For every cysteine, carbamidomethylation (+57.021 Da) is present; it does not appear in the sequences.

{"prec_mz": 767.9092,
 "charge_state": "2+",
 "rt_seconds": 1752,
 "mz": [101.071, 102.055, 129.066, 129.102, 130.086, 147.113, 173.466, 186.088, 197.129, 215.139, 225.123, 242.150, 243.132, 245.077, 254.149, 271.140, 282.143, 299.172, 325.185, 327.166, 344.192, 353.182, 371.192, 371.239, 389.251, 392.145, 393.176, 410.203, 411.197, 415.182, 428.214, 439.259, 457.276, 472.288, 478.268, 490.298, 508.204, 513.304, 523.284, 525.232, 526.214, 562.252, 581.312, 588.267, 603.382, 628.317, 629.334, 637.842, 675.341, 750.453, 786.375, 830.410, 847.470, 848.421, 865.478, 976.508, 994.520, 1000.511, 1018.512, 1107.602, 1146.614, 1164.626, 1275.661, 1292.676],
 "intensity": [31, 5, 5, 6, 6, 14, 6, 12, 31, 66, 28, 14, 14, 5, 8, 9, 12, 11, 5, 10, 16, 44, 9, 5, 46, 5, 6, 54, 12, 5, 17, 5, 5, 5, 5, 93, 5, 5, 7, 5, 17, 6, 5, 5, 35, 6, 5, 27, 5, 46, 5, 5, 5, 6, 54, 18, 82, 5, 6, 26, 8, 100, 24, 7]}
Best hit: ELQGLEDFITK(+114.04)K (99%)
Mass error: -0.0 ppm | Explained intensity: 82% | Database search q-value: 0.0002 | Observed mass: 1533.804 Da | Order not fixed by the main ion series: E1-L2
Fragment assignments: y9 = 1164.626; y3 = 490.298; y7 = 994.520; a2 = 215.139; y6 = 865.478; b4-H2O = 410.203; y2 = 389.251; y5 = 750.453; b3-H2O = 353.182; y4 = 603.382; imm. Q = 101.071; b2-H2O = 225.123; y10-H2O++ = 637.842; y8 = 1107.602; y10-NH3 = 1275.661; y7-H2O = 976.508; b4 = 428.214; internal-TK(+114.04) = 344.192; internal-LQ = 242.150; b2 = 243.132; y1 = 147.113; internal-QG = 186.088; internal-LQG = 299.172; b3 = 371.192; y9-H2O = 1146.614; y10 = 1292.676; b5-H2O = 523.284; y1-NH3 = 130.086; y1-H2O = 129.102; y3-H2O = 472.288; internal-EDF = 392.145; internal-GLED = 415.182; internal-ITK(+114.04) = 457.276; y2-H2O = 371.239; internal-ED = 245.077; y6-H2O = 847.470; a1 = 102.055

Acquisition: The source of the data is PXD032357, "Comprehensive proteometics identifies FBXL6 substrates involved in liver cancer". The origin of the sample is Mus musculus. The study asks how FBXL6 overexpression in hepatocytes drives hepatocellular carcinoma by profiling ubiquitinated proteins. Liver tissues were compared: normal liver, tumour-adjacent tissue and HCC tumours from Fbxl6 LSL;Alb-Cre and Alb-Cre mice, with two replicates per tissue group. The enzyme used for digestion was trypsin. Acquisition details: instrument Orbitrap Fusion, fragmentation HCD.